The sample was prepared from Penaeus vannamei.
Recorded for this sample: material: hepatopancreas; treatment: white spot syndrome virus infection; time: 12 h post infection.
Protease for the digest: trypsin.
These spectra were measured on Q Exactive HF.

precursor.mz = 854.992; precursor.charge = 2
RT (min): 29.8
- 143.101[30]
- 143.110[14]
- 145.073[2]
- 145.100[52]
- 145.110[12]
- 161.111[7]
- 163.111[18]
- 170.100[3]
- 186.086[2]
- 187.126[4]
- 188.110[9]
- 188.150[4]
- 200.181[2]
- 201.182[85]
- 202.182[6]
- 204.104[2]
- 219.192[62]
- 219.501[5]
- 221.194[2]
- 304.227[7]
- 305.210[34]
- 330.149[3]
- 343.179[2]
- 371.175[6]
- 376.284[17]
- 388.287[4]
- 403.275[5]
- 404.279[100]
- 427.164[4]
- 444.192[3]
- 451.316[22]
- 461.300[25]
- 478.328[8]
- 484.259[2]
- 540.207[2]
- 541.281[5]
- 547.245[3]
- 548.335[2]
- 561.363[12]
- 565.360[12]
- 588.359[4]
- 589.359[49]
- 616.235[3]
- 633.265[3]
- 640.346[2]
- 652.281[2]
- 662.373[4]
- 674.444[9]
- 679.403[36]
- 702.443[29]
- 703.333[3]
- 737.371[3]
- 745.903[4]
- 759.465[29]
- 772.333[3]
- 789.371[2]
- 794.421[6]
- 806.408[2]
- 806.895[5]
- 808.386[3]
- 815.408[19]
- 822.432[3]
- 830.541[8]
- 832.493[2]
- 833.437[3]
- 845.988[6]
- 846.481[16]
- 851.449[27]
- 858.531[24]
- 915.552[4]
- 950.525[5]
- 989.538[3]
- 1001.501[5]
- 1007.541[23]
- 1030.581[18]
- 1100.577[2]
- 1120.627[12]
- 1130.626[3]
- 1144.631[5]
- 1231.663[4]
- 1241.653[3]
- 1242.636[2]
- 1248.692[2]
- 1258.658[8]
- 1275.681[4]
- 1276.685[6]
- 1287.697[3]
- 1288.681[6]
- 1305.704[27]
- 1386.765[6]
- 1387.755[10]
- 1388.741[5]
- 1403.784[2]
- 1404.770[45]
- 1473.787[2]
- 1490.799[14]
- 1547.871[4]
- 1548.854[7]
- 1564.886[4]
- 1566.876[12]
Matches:
- (+304.21)-VGQLGVGDNNK(+304.21): 99%
PTMs: an iTRAQ 8-plex tag on the N-terminus and an iTRAQ 8-plex tag on K11
Elemental formula: C59[13C]14H125N21[15N]2O23
Intensity explained: 51%
Backbone bonds with an ion: 10 of 10
Precursor neutral mass: 1707.969 Da
Order not fixed by the main ion series: none
Ions assigned:
  451.316 y1
  565.360 y2
  679.403 y3
  794.421 y4
  851.449 y5
  950.525 y6
  1007.541 y7
  1120.627 y8
  1248.692 y9
  1305.704 y10
  404.279 b1
  461.300 b2
  589.359 b3
  702.443 b4
  759.465 b5
  858.531 b6
  915.552 b7
  1030.581 b8
  1144.631 b9
  1258.658 b10
  548.335 y2-NH3
  662.373 y3-NH3
  833.437 y5-H2O
  989.538 y7-H2O
  1231.663 y9-NH3
  1287.697 y10-H2O
  1288.681 y10-NH3
  1241.653 b10-NH3
  376.284 a1
  561.363 a3
  674.444 a4
  830.541 a6
  845.988 precursor-H2O 2+
  846.481 precursor-NH3 2+
  186.086 int GQ
  305.210 cleaved tag